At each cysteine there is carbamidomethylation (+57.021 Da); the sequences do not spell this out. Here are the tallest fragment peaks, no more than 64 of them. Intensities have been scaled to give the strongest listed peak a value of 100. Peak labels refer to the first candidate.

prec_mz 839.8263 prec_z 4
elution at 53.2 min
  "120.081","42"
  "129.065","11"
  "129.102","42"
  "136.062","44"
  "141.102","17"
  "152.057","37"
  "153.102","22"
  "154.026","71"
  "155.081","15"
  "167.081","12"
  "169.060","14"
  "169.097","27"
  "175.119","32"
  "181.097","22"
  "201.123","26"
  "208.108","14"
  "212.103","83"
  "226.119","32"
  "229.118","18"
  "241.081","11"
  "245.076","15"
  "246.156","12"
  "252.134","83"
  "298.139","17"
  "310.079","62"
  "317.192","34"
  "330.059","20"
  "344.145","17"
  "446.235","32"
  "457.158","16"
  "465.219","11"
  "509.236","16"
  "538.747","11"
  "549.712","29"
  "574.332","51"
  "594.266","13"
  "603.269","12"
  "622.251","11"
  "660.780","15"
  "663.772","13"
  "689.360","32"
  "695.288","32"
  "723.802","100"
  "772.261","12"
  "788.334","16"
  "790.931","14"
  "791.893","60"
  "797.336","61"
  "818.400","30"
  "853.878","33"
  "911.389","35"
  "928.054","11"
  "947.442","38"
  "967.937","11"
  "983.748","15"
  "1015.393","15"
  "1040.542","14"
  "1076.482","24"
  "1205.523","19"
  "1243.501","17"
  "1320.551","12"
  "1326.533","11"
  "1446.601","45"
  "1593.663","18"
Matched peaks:
- 175.119: y1 +R
- 246.156: y2 +A
- 317.192: y3 +A
- 446.235: y4 +E
- 574.332: y5 +K
- 689.360: y6 +D
- 818.400: y7 +E
- 947.442: y8 +E
- 1076.482: y9 +E
- 538.747: y9(2+)
- 1205.523: y10 +E
- 603.269: y10(2+)
- 1320.551: y11 +D
- 660.780: y11(2+)
- 129.065: b2 +GA
- 310.079: b3 +T[Phospho]
- 465.219: y8-H2O(2+)
- 594.266: y10-H2O(2+)
- 695.288: y12-H3PO4(2+)
- 1446.601: y13-H3PO4
- 723.802: y13-H3PO4(2+)
- 1593.663: y14-H3PO4
- 797.336: y14-H3PO4(2+)
- 853.878: y15-H3PO4(2+)
- 911.389: y16-H3PO4(2+)
- 967.937: y17-H3PO4(2+)
- 212.103: b3-H3PO4
- 509.236: b6-H3PO4
- 141.102: int PA-CO
- 169.097: int PA
- 201.123: int DI-CO
- 229.118: int DI
- 245.076: int ED
- 298.139: int PAE
- 344.145: int DID
- 120.081: imm(F)
Suggested sequence: GAT[Phospho]PAEDDEDKDIDLFGS[Phospho]DEEEEDKEAAR (prob. 0.99)
Chemical formula: C130H200N34O66P2; Calculated mass: 3355.2814 Da; Mass error: -1.6 ppm; Bond coverage: 13 of 28; Protein's organism: Mus musculus; Neutral mass: 3355.276 Da

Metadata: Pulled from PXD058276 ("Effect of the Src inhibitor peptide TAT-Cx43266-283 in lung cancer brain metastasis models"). Sample origin: Mus musculus. Sample conditions: extract: phosphopeptides (titanium dioxide enrichment). Digested with trypsin. The experiment used Q Exactive as its mass spectrometer.